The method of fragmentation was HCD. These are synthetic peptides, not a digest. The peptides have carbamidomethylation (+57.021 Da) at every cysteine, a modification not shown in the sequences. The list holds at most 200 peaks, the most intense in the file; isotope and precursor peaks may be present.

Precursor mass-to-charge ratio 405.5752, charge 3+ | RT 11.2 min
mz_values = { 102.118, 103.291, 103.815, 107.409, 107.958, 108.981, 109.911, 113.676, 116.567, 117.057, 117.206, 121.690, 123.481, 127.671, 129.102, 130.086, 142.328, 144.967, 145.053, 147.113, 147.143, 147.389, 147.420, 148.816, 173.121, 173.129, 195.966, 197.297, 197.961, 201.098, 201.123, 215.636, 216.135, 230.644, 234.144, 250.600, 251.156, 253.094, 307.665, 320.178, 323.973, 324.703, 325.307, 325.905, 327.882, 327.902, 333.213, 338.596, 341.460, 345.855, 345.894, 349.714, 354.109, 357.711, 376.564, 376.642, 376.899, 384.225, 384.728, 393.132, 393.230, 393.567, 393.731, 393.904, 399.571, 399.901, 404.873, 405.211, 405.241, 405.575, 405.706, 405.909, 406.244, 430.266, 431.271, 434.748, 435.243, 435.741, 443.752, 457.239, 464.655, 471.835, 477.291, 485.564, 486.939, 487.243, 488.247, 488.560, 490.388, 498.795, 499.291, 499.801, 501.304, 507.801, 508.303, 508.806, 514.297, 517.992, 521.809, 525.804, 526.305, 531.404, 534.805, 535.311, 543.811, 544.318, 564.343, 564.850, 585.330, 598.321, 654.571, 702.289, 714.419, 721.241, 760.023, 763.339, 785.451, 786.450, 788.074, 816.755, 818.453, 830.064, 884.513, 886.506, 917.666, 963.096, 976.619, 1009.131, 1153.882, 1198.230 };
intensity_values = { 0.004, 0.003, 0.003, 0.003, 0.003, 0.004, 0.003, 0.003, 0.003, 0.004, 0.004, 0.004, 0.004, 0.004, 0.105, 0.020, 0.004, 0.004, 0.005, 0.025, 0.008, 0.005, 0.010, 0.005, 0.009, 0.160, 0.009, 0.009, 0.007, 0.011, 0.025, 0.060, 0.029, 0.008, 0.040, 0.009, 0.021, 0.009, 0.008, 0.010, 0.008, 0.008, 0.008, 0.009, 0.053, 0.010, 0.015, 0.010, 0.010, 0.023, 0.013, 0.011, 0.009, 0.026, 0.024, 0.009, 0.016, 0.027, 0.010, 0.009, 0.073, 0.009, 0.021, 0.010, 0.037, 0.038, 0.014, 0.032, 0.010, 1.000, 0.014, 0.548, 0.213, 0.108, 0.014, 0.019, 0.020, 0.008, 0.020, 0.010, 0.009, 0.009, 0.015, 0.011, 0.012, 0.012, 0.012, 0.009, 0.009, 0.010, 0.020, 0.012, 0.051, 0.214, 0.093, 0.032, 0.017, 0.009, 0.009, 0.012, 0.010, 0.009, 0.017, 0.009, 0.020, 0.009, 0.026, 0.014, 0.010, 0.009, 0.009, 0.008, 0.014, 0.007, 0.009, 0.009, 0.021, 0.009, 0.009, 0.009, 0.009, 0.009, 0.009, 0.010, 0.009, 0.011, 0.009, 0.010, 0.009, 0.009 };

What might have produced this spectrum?
SLKQEKAPVSK (confidence 0.99)

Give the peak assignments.
  147.113 y1
  234.144 y2
  333.213 y3
  430.266 y4
  215.636 y4++
  501.304 y5
  251.156 y5++
  886.506 y8
  443.752 y8++
  507.801 y9++
  564.343 y10++
  376.564 y10+++
  201.123 b2
  714.419 b6
  357.711 b6++
  785.451 b7
  393.230 b7++
  534.805 b10++
  129.102 y1-H2O
  130.086 y1-NH3
  216.135 y2-H2O
  434.748 y8-H2O++
  435.243 y8-NH3++
  498.795 y9-H2O++
  499.291 y9-NH3++
  384.225 b7-H2O++
  525.804 b10-H2O++
  173.129 a2
  399.571 precursor-H2O+++
  399.901 precursor-NH3+++
  405.575 precursor+++
  457.239 internal QEKA
  514.297 internal KQEK
  376.899 y10+++ isotope
  384.728 b7-H2O++ isotope
  393.731 b7++ isotope
  405.909 precursor+++ isotope
  406.244 precursor+++ 2nd isotope
  431.271 y4 isotope
  435.741 y8-NH3++ isotope
  508.303 y9++ isotope
  508.806 y9++ 2nd isotope
  526.305 b10-H2O++ isotope
  535.311 b10++ isotope
  564.850 y10++ isotope
  786.450 b7 isotope